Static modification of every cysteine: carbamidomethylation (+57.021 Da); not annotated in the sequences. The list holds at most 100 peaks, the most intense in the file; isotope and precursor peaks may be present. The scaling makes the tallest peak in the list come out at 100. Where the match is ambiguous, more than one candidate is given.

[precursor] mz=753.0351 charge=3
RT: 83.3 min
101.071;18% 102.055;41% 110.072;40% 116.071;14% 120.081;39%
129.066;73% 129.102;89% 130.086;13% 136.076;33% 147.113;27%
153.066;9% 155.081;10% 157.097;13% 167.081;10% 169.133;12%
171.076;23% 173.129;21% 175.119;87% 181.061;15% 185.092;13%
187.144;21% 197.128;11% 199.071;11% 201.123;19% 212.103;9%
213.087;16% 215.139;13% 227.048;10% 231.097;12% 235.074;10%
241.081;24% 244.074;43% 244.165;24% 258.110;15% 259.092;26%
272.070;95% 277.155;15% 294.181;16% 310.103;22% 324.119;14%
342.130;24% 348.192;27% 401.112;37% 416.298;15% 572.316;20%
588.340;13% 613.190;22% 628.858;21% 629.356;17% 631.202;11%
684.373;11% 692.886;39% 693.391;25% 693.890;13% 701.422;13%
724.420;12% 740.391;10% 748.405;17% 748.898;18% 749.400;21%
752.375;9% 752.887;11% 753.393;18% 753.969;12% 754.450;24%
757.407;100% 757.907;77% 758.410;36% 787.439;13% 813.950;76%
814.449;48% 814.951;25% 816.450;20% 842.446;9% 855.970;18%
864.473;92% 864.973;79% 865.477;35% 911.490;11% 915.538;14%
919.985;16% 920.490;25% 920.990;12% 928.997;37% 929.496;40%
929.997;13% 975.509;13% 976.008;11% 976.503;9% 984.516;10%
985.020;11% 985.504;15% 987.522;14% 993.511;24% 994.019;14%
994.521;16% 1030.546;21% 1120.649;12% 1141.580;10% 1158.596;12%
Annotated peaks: 101.071 [Q immonium] | 102.055 [E immonium] | 175.119 [y1] | 187.144 [internal TI-CO] | 197.128 [internal TI-H2O] | 213.087 [internal ET-H2O] | 215.139 [internal TI] | 231.097 [internal ET] | 241.081 [internal EE-H2O] | 244.074 [a2] | 258.110 [internal EQ] | 259.092 [internal EE] | 272.070 [b2] | 401.112 [b3] | 416.298 [y3] | 572.316 [y9²⁺] | 613.190 [b5-H2O] | 628.858 [y10²⁺] | 629.356 [y10²⁺ iso1] | 631.202 [b5] | 684.373 [y11-NH3²⁺] | 692.886 [y11²⁺] | 693.391 [y11²⁺ iso1] | 693.890 [y11²⁺ iso2] | 748.405 [y12-H2O²⁺] | 748.898 [y12-NH3²⁺] | 749.400 [y12-NH3²⁺ iso1] | 757.407 [y12²⁺] | 757.907 [y12²⁺ iso1] | 758.410 [y12²⁺ iso2] | 787.439 [y6] | 813.950 [y13²⁺] | 814.449 [y13²⁺ iso1] | 814.951 [y13²⁺ iso2] | 864.473 [y14²⁺] | 864.973 [y14²⁺ iso1] | 865.477 [y14²⁺ iso2] | 919.985 [y15-H2O²⁺] | 920.490 [y15-H2O²⁺ iso1] | 920.990 [y15-H2O²⁺ iso2] | 928.997 [y15²⁺] | 929.496 [y15²⁺ iso1] | 929.997 [y15²⁺ iso2] | 984.516 [y16-H2O²⁺] | 985.020 [y16-H2O²⁺ iso1] | 987.522 [y8] | 993.511 [y16²⁺] | 994.019 [y16²⁺ iso1] | 994.521 [y16²⁺ iso2]
Sequences that fit:
#1 [Gln->pyro-Glu]-QCEETIEQLRAENQELKR: 0.99
Molecular formula: C92H153N29O35S
Intensity explained: 62%
Organism: Homo sapiens
Neutral mass: 2256.083 Da
Order not fixed by the main ion series: Q1-C2, A11-E12, N13-E15, L16-K17

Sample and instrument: Sample organism: Homo sapiens. Sample details: strain: primary human umbilical vein endothelial cells (HUVEC); material: cells; extract: nuclear protein fraction; treatment: untreated control; method: Q Exactive, data-dependent label-free. The digestion used trypsin. MS2 fragmentation method: HCD.